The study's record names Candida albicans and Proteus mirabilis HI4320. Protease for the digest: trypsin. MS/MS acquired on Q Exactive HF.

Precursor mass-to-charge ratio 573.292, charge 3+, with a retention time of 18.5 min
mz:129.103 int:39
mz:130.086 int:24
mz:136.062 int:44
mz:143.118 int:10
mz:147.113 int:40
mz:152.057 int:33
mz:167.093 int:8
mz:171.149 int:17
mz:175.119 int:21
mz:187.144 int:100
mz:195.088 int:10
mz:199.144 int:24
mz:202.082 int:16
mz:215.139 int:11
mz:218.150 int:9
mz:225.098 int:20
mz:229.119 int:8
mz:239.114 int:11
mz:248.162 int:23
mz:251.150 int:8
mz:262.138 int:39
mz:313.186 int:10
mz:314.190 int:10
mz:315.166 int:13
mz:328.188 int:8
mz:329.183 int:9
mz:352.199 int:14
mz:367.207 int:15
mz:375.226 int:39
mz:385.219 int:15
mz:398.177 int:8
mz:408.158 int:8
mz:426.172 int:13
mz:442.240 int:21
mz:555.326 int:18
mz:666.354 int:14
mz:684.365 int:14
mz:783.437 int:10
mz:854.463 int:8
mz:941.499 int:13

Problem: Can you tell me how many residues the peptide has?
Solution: 16 amino acid residues.

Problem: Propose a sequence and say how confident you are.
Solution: {"TLHSNSHSAVEIGHTK": "99%"}

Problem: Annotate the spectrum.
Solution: {"129.103": "y_1-H2O", "130.086": "y_1-NH3", "147.113": "y_1", "167.093": "internal GH-CO", "187.144": "a_2", "195.088": "internal GH", "202.082": "internal SN", "215.139": "b_2", "225.098": "internal HS", "229.119": "internal VE", "239.114": "internal HT", "248.162": "y_2", "251.150": "internal LH", "352.199": "b_3", "367.207": "y_3-H2O", "385.219": "y_3", "426.172": "internal HSNS", "442.240": "y_4", "555.326": "y_5", "666.354": "y_6-H2O", "684.365": "y_6", "783.437": "y_7", "854.463": "y_8", "941.499": "y_9"}

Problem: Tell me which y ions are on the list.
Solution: y1, y2, y3, y4, y5, y6, y7, y8 and y9.

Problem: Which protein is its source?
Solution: Protein Mlc (Making large colonies protein) (ROK-family transcriptional regulator) (mlc, B4EVY3, Proteus mirabilis), residues 231 to 246.

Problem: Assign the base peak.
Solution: m/z 187.144 is assigned as a_2, that is, the first 2 residues (TL), charge 1+, minus CO.

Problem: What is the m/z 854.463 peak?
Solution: m/z 854.463 = y_8; the last 8 residues (AVEIGHTK), charge 1+.